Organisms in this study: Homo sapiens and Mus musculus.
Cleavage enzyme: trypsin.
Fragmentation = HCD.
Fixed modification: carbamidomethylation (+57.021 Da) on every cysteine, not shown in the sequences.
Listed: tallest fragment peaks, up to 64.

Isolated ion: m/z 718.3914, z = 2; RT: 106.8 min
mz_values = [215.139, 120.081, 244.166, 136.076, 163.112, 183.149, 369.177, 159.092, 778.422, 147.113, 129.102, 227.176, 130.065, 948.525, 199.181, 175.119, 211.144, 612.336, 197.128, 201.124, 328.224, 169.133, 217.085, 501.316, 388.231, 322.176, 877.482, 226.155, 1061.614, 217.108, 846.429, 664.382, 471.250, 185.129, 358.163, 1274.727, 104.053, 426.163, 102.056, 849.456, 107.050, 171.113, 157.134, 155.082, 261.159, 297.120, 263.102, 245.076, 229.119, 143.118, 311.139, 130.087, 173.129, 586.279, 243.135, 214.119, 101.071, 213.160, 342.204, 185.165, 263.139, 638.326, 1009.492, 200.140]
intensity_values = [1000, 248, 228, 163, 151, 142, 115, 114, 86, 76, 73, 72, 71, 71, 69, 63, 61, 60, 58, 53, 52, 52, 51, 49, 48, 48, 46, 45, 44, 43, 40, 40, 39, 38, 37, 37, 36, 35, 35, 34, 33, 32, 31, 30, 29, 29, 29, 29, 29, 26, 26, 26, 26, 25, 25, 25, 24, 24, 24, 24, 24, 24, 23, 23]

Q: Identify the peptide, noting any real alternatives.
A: LLDELDFYVLPV 99%

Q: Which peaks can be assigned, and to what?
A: y2 215.139 | y3 328.224 | b2 227.176 | b3 342.204 | b4 471.250 | b7 846.429 | b8 1009.492 | y2-H2O 197.128 | a2 199.181 | LDE internal 358.163 | immonium E 102.056 | immonium F 120.081 | immonium Y 136.076

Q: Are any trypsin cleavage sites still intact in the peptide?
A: No, none.

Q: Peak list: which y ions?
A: y2 and y3.